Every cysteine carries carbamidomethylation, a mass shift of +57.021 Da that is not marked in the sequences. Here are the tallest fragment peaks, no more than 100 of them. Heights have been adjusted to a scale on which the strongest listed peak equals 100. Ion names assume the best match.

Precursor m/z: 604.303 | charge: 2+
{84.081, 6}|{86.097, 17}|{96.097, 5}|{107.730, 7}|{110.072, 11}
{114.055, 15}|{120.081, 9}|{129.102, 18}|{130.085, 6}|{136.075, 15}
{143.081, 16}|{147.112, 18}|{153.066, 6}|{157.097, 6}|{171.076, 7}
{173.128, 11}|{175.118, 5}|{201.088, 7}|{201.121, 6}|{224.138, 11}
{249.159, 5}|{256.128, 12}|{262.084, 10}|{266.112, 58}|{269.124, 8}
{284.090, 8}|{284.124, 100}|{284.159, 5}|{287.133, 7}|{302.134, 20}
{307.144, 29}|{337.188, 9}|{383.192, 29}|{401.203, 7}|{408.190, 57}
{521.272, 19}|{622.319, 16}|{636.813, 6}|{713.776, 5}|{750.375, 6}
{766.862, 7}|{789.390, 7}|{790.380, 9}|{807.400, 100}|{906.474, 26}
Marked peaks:
- immonium K-NH3, 84.081
- immonium L/I, 86.097
- b1, 114.055
- y1-H2O, 129.102
- y1-NH3, 130.085
- y1, 147.112
- int. VG, 157.097
- int. TV-CO, 173.128
- b2, 201.088
- int. TV, 201.121
- int. TC, 262.084
- int. GQT-H2O, 269.124
- b3-H2O, 284.124
- int. GQT, 287.133
- b3, 302.134
- y2, 307.144
- b4-H2O, 383.192
- b4, 401.203
- y3, 408.190
- y4, 521.272
- y5, 622.319
- y6, 750.375
- y7-H2O, 789.390
- y7-NH3, 790.380
- y7, 807.400
- y8, 906.474
Peptide call: (ac)-ASTVGQTITCK - near certain, 99%
Formula: C49H86N14O19S
Calculated monoisotopic mass: 1206.5914 Da
Intensity explained: 73%
Backbone bonds with an ion: 10 of 10
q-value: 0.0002
Observed mass: 1206.591 Da
Stretches of unproven order: none

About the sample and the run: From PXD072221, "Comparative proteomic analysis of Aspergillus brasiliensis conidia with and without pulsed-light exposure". Origin (species): Aspergillus brasiliensis CBS 101740. The sample: strain: CBS 101740; material: conidia; treatment: pulsed light; dose: 1.24 J/cm2. Protein digestion was performed with trypsin. Which instrument? Q Exactive HF.